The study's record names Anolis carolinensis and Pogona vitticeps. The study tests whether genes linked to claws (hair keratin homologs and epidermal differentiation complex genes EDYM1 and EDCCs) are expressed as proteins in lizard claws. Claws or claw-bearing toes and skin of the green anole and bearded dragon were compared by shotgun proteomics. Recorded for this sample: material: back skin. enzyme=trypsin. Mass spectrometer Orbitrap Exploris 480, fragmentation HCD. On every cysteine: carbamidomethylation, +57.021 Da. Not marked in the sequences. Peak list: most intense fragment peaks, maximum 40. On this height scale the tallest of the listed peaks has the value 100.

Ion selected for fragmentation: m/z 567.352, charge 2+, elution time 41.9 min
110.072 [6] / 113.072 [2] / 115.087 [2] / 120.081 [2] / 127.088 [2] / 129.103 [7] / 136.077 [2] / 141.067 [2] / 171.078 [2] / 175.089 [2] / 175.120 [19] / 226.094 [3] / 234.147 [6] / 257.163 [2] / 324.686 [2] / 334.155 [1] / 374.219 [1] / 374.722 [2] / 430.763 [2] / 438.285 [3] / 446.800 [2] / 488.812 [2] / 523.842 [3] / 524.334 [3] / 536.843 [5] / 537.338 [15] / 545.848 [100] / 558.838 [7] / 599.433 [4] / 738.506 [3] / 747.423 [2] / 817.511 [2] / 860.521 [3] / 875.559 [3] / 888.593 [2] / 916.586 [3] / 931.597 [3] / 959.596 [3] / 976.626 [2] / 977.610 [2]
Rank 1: [+43.0058]-PTHRLVIVR
P(correct): 85%
Alternatives: another sequence or form (confidence 15%)
PTMs: carbamylation on the N-terminus
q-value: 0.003
Observed mass: 1132.689 Da
Annotation: {"y1": 175.12, "precursor-NH3²⁺": 558.84, "Imm-H": 110.07, "y5": 599.43, "y7-NH3²⁺": 438.29, "a8": 931.60, "b8": 959.60, "y6-NH3": 738.51, "y7-NH3": 875.56, "b7": 860.52, "a1": 113.07, "y2-NH3": 257.16, "b6": 747.42, "y7²⁺": 446.80, "b7²⁺": 430.76, "y8-NH3²⁺": 488.81, "b5²⁺": 324.69, "y8-NH3": 976.63, "b1": 141.07, "b6²⁺": 374.22}